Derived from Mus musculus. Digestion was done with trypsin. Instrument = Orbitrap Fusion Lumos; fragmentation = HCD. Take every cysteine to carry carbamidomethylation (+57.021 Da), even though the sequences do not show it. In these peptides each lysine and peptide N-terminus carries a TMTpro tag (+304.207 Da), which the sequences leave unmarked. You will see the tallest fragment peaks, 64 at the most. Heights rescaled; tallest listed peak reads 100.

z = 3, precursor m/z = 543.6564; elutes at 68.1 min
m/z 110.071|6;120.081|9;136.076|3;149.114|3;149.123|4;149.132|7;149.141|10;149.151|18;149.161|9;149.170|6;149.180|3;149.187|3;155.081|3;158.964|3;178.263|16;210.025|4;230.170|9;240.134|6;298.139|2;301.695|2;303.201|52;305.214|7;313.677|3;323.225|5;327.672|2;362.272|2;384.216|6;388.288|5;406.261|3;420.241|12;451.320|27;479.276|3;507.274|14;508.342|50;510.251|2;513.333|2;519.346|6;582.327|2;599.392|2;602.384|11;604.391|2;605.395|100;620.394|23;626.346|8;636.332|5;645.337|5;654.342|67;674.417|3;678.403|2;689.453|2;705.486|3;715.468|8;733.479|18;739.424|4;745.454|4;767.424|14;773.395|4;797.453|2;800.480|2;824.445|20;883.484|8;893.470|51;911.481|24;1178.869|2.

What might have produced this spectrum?
DSFLGSIPGK - 99%

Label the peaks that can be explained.
451.320: y1+ +K | 508.342: y2+ +G | 605.395: y3+ +P | 303.201: y3++ | 420.241: b1+ +D | 507.274: b2+ +S | 654.342: b3+ +F | 767.424: b4+ +L | 824.445: b5+ +G | 911.481: b6+ +S | 636.332: b3-H2O+ | 893.470: b6-H2O+ | 479.276: a2+ | 626.346: a3+ | 883.484: a6+ | 155.081: int PG | 120.081: imm F | 305.214: intact tag